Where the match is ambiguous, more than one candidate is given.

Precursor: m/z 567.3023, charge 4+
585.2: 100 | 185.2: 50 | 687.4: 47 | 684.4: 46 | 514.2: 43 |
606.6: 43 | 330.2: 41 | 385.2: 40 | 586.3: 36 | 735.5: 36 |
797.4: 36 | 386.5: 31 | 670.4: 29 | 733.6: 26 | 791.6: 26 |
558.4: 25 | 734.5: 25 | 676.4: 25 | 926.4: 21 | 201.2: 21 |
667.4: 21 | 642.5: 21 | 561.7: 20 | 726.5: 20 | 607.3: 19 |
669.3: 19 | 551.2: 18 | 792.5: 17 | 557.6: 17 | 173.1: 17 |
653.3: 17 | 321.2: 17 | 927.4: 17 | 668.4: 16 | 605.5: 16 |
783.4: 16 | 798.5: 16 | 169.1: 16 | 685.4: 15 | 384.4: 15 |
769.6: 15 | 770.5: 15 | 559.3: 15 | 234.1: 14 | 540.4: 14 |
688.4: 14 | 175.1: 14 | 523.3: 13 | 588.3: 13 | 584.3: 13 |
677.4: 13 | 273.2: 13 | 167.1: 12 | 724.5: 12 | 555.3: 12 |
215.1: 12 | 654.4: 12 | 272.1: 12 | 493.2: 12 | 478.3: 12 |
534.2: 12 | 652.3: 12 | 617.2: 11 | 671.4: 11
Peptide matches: {"K[+8.0142]K[+8.0142]EEGVIDSSDK[+8.0142]EIVAEAER[+10.0083]": 0.99}
Modifications: a heavy SILAC label on K1, a heavy SILAC label on K2, a heavy SILAC label on K12 and a heavy SILAC label on R20
Theoretical neutral mass: 2265.1790 Da
Mass error: +0.5 ppm
Cleavages seen: 11 of 19
From protein: Eukaryotic translation initiation factor 5 (EIF5, P55010)
Protein positions: 250-269
Taxon: Homo sapiens
Observed mass: 2265.180 Da
Order not fixed by the main ion series: E3-G5, I7-D8, S9-K12, A18-E19
Interpreted peaks:
185.2,y1
385.2,y3
514.2,y4
585.2,y5
684.4,y6
797.4,y7
926.4,y8
676.4,y12 2+
273.2,b2
588.3,b5
687.4,b6
735.5,b13 2+
167.1,y1-H2O
726.5,b13-H2O 2+
586.3,y5 isotope
685.4,y6 isotope
688.4,b6 isotope
798.5,y7 isotope

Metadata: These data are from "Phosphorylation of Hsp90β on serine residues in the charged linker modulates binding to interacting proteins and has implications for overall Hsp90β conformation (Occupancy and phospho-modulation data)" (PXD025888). The biological material was derived from Homo sapiens. Acquisition was done on Orbitrap Fusion. Fragment tolerance: 0.5 m/z.